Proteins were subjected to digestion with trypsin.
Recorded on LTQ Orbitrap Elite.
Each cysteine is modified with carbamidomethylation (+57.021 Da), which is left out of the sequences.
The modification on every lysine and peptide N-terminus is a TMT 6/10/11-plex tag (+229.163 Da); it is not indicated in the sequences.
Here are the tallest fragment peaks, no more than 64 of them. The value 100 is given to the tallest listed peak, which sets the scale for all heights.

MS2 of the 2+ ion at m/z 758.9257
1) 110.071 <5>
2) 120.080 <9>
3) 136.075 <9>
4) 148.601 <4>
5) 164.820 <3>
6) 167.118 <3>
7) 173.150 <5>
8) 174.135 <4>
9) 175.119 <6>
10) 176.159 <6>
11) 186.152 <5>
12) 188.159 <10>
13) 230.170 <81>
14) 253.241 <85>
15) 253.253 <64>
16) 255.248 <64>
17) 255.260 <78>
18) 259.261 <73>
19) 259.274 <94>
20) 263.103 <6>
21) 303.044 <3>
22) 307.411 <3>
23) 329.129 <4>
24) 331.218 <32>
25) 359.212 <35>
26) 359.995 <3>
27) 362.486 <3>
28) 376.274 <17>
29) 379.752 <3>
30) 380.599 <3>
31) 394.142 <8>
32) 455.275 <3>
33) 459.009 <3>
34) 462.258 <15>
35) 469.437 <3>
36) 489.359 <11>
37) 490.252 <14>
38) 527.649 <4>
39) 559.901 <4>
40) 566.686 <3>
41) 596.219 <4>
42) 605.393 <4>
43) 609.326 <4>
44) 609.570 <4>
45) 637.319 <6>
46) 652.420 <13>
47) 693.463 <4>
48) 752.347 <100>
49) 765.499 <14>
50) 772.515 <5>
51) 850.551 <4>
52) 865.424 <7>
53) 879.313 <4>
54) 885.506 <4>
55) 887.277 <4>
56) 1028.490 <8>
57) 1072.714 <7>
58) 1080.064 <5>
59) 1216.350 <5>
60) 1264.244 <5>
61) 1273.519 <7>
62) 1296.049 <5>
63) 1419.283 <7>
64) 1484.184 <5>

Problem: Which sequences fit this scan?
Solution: EMFDIYLK
Probability: 99%
Other contenders: none

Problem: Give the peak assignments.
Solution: 120.08 (immonium F); 136.08 (immonium Y); 230.17 (tag ion); 331.22 (a1); 359.21 (b1); 376.27 (y1); 394.14 (MFD internal); 462.26 (a2); 489.36 (y2); 490.25 (b2); 609.33 (a3); 637.32 (b3); 652.42 (y3); 752.35 (b4); 765.50 (y4); 865.42 (b5); 1028.49 (b6)

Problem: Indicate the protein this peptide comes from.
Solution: Spastic paraplegia 7 (MGAL_10B017210, A0A8B6HIH4), residues 504 to 511.